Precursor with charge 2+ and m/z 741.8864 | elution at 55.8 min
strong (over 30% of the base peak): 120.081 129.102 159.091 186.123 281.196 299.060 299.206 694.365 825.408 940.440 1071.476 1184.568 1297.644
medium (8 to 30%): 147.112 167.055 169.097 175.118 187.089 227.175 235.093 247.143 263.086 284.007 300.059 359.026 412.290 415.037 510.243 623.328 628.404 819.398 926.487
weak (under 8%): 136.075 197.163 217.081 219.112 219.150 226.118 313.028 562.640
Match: GKLLMDMALFMGR, confident
Formula: C65H111N17O16S3 | Precursor error: +1.7 ppm | Bonds covered: 9 of 12 | Source protein: Nuclear pore complex protein Nup98-Nup96 (NUP98, P52948) | Measured neutral mass: 1481.758 Da
Peaks accounted for: 175.118: y1; 510.243: y4; 623.328: y5; 694.365: y6; 825.408: y7; 940.440: y8; 1071.476: y9; 1184.568: y10; 1297.644: y11; 186.123: b2; 299.206: b3; 412.290: b4; 169.097: b2-NH3; 281.196: b3-H2O; 227.175: int LL; 120.081: F immonium

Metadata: Sample species: Homo sapiens. The peptides result from digestion with trypsin. Fragmentation by HCD.